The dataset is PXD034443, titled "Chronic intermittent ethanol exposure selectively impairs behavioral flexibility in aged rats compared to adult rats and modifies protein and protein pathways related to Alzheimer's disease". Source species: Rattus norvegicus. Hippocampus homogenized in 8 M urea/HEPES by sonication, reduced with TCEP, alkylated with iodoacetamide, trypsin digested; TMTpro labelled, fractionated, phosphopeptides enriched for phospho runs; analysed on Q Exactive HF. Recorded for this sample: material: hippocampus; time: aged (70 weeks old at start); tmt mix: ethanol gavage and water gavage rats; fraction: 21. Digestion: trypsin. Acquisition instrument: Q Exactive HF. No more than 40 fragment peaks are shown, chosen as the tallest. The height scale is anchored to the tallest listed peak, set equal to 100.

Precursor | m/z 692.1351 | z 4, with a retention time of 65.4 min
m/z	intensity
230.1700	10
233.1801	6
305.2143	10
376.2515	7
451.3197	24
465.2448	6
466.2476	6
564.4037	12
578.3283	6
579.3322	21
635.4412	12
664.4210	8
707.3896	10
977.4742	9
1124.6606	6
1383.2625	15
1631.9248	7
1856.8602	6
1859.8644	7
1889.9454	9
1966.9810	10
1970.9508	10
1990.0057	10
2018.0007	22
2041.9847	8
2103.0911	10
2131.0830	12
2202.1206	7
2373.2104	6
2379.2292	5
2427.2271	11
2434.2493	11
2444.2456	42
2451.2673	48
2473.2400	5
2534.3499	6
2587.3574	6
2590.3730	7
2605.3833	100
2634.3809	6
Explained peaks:
y1 +K[TMTpro] 451.3197
y2 +I 564.4037
y3 +A 635.4412
y7 1124.6606
b1 +[TMTpro]-A 376.2515
b6 977.4742
b11 1889.9454
b12 +Q 2018.0007
b13 +L 2131.0830
b14 +A 2202.1206
a12 1990.0057
a13 2103.0911
p^2 1383.2625
cleaved tag 305.2143
Likeliest peptide: [TMTpro]-AVEEEDK[TMTpro]MTPEQLAIK[TMTpro] with a sodium ion in place of a proton (+21.982 Da); the site is not settled
Confidence: 0.90
Observed mass: 2764.511 Da